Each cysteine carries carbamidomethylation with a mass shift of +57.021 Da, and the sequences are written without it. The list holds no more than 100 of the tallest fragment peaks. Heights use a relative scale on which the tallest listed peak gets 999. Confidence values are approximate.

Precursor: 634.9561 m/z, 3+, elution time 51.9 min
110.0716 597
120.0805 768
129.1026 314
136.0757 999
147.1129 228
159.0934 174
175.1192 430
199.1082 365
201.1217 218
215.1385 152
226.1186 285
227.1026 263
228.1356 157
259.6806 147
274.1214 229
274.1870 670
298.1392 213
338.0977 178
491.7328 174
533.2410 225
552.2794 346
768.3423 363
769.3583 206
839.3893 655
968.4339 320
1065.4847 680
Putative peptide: CLASTAYAPEATDYDVR
Estimated confidence: very high, 99%
Modifications: only the fixed ones
Molecular formula: C81H123N21O30S
Bonds covered: 9 of 16
Measured neutral mass: 1901.846 Da
Order taken from the database: C1-L2, A3-T5, A6-A8, T12-D13, Y14-D15
Assignments: 136.0757 Y immonium, 1065.4847 y_9, 274.1870 y_2, 839.3893 y_7, 175.1192 y_1, 199.1082 int PE-CO, 768.3423 y_6, 552.2794 y_4, 968.4339 y_8, 227.1026 int PE, 274.1214 b_2, 533.2410 b_5, 298.1392 int APE

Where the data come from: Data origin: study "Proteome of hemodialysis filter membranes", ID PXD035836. Taxonomy: Homo sapiens. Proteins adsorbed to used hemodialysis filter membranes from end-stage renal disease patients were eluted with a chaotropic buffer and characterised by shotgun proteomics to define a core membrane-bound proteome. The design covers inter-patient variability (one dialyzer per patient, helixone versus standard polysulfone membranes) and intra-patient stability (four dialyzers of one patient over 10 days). The sample: material: hemodialysis membrane eluate; clinical group: end stage renal disease; treatment: hemodialysis; extract: chaotropic buffer elution; time: day 9; method: Orbitrap Exploris 480 with FAIMS. Protease used: trypsin. Acquired with HCD fragmentation.